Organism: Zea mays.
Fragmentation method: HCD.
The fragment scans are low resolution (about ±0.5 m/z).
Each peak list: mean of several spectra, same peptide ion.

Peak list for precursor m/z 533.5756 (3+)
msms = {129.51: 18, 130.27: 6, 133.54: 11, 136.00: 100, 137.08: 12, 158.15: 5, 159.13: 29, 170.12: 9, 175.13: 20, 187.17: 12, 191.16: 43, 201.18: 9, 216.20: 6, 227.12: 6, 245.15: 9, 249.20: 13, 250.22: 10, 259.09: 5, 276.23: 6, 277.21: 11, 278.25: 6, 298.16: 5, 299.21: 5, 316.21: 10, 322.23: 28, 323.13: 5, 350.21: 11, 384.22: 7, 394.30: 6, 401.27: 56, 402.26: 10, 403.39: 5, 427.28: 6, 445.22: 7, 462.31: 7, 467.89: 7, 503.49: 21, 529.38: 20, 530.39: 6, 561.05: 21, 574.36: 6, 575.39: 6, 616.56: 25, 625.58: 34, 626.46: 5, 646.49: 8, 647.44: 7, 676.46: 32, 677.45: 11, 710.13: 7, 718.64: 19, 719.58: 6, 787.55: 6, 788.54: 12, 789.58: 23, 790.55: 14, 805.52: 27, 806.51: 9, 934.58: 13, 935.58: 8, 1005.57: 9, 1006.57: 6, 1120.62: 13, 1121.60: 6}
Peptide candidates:
- YWEDAEEFKPER - confident, 99%
Mods: none; Elemental formula: C73H99N17O24; Calculated monoisotopic mass: 1597.7049 Da; Intensity explained: 64%; Residues whose order the peaks leave open: P10-E11
Interpreted peaks: y1 (175.13), y3 (401.27), y3^2+ (201.18), y4 (529.38), y5 (676.46), y6 (805.52), y7 (934.58), y7^2+ (467.89), y8 (1005.57), y8^2+ (503.49), y9 (1120.62), y9^2+ (561.05), y10^2+ (625.58), y11^2+ (718.64), b2 (350.21), y1-NH3 (158.15), y3-NH3 (384.22), y6-H2O (787.55), y6-H2O^2+ (394.30), y10-H2O^2+ (616.56), a2 (322.23), imm(Y) (136.00), imm(W) (159.13), y3 isotope (402.26), y4 isotope (530.39), y5 isotope (677.45), y6 isotope (806.51), y7 isotope (935.58), y8 isotope (1006.57), y9 isotope (1121.60)